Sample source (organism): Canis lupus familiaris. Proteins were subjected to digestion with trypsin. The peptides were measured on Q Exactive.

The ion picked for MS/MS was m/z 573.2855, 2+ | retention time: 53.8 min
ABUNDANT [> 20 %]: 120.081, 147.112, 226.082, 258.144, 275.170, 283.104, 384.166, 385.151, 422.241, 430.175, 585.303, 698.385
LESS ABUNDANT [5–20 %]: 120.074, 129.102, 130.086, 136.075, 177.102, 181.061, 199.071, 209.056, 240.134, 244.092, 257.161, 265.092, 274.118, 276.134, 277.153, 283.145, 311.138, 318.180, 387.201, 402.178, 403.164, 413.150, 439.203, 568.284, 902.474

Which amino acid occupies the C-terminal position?
Residue: lysine (K).

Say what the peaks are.
- 147.112: y1+
- 275.170: y2+
- 422.241: y3+
- 585.303: y4+
- 698.385: y5+
- 902.474: y7+
- 244.092: b2+
- 129.102: y1-H2O+
- 130.086: y1-NH3+
- 257.161: y2-H2O+
- 258.144: y2-NH3+
- 226.082: b2-H2O+
- 283.104: b3-H2O+
- 430.175: b4-H2O+
- 276.134: internal FQ
- 277.153: internal IY
- 283.145: internal YF-CO
- 311.138: internal YF
- 318.180: internal GFI
- 120.081: immonium F
- 136.075: immonium Y

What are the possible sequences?
1. ENGFIYFQK (99%)

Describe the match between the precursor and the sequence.
The error is +1.0 ppm relative to the theoretical m/z of 573.2849.